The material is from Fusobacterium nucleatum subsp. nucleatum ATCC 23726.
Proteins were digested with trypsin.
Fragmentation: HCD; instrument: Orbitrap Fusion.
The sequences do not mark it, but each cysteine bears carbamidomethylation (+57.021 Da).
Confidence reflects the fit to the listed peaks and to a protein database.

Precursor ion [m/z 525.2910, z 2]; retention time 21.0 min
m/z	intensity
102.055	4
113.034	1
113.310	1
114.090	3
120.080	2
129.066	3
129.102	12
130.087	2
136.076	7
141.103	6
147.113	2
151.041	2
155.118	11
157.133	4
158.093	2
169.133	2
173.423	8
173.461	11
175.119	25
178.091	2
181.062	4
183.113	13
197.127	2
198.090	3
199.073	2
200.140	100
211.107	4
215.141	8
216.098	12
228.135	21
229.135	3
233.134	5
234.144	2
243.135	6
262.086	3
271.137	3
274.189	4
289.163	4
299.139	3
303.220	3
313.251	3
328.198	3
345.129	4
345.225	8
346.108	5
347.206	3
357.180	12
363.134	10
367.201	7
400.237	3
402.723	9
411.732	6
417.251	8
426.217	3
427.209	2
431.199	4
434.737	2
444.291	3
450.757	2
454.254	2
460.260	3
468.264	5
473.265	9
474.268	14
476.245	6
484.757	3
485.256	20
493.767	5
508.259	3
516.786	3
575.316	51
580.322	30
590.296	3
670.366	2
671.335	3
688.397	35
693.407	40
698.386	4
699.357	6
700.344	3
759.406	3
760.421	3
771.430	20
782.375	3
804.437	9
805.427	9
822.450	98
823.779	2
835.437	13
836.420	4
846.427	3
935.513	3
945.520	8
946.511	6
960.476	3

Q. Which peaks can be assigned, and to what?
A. 175.119 is y(1) +R, 303.220 is y(2) +K, 417.251 is y(3) +N, 580.322 is y(4) +Y, 693.407 is y(5) +L, 347.206 is y(5)²⁺, 822.450 is y(6) +E, 411.732 is y(6)²⁺, 935.513 is y(7) +I, 468.264 is y(7)²⁺, 228.135 is b(2) +NI, 357.180 is b(3) +E, 158.093 is y(1)-NH3, 400.237 is y(3)-NH3, 804.437 is y(6)-H2O, 805.427 is y(6)-NH3, 402.723 is y(6)-H2O²⁺, 211.107 is b(2)-NH3, 200.140 is a(2), 516.786 is prec-NH3²⁺, 215.141 is internal IE-CO, 243.135 is internal IE, 102.055 is imm. E, 136.076 is imm. Y

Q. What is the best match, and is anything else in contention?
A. NIELYNKR
How sure: 99%
Other contenders: none
Likely co-fragmented peptide: TNM[Oxidation]ITEAVR, charge 2, m/z 525.77; its peaks: 216.098 is b(2), 274.189 is y(2), 345.225 is y(3), 363.134 is b(3), 474.268 is y(4), 575.316 is y(5), 688.397 is y(6), 835.437 is y(7)